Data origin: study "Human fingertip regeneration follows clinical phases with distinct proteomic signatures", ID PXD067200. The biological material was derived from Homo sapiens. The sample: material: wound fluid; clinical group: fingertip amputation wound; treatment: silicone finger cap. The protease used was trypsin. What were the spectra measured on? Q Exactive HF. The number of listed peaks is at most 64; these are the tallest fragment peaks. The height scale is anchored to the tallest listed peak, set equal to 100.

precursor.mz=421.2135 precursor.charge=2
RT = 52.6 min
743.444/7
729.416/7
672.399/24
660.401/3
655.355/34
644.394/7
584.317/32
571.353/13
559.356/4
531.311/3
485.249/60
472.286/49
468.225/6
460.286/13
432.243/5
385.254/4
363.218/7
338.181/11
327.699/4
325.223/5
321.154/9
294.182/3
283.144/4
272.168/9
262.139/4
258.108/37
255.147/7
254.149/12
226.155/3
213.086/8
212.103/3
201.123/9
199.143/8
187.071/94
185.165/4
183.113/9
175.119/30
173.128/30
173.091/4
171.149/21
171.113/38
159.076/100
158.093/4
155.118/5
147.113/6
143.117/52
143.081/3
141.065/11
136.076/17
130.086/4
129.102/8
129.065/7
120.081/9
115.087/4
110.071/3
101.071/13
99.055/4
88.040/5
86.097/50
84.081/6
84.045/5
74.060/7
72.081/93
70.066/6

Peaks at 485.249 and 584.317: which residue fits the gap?
They sit 99.068 apart, and that matches valine (V) (residue mass 99.068).

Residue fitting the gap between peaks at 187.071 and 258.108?
Gap of 71.037 observed, consistent with residue mass 71.037 for alanine (A).

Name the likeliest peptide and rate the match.
DAAVFYR
How sure: 0.98

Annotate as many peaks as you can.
[(159.076, "a2"), (187.071, "b2"), (72.081, "imm V"), (485.249, "y3"), (143.117, "internal-AV-CO"), (171.113, "internal-AV"), (258.108, "b3"), (655.355, "y5"), (584.317, "y4"), (175.119, "y1"), (136.076, "imm Y"), (338.181, "y2"), (120.081, "imm F"), (321.154, "y2-NH3"), (468.225, "y3-NH3"), (88.040, "a1"), (115.087, "internal-AA-CO"), (158.093, "y1-NH3"), (143.081, "internal-AA")]